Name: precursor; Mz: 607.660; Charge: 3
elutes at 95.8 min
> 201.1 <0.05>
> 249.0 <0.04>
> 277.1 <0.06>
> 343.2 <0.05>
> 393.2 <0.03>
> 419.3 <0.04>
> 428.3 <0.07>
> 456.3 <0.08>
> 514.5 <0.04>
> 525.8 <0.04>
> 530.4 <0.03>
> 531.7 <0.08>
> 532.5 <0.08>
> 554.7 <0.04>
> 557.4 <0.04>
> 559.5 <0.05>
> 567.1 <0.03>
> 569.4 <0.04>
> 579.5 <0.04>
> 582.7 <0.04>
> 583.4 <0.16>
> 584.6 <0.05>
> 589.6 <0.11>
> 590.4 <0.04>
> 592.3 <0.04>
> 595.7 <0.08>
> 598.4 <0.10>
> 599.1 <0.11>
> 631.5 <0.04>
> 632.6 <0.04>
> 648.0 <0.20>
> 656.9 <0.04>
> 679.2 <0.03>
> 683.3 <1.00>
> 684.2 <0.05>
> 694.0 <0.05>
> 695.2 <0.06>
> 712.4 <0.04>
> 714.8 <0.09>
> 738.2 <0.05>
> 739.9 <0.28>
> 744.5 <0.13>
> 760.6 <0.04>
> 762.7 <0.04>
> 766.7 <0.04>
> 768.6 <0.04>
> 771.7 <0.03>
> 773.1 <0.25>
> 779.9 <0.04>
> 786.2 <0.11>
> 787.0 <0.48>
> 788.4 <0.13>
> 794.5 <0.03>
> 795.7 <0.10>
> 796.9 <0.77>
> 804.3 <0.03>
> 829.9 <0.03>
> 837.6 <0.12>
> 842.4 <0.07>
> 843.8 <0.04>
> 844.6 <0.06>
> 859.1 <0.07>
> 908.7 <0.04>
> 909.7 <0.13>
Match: DLNIAEGEAETTLLR[Label:13C(6)15N(4)]R[Label:13C(6)15N(4)]
ID confidence: 0.99
Modifications: a heavy SILAC label on R15 and a heavy SILAC label on R16
Monoisotopic mass: 1819.9543 Da
From protein: Probable glycine dehydrogenase (decarboxylating) subunit 1 (gcvPA, P64217)
Residues: 41-56
Precursor neutral mass: 1819.958 Da
Residues whose order the peaks leave open: D1-L2, G7-E8, E10-R16
Fragment assignments: 343.2 (b3), 456.3 (b4), 583.4 (y10(2+)), 648.0 (y11(2+)), 683.3 (y12(2+)), 739.9 (y13(2+)), 796.9 (y14(2+)), 842.4 (b8), 908.7 (y7)

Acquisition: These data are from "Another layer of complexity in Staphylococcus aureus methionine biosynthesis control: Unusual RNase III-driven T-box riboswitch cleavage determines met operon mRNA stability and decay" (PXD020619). The biological material was derived from Staphylococcus aureus subsp. aureus str. Newman. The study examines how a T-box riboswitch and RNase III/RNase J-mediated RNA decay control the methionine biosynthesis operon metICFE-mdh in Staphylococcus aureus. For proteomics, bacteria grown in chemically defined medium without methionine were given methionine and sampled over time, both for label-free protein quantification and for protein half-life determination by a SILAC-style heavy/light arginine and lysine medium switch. Proteolysis was carried out with trypsin. MS/MS fragmentation: CID. Fragment masses are of low resolution, good to about 0.5 m/z.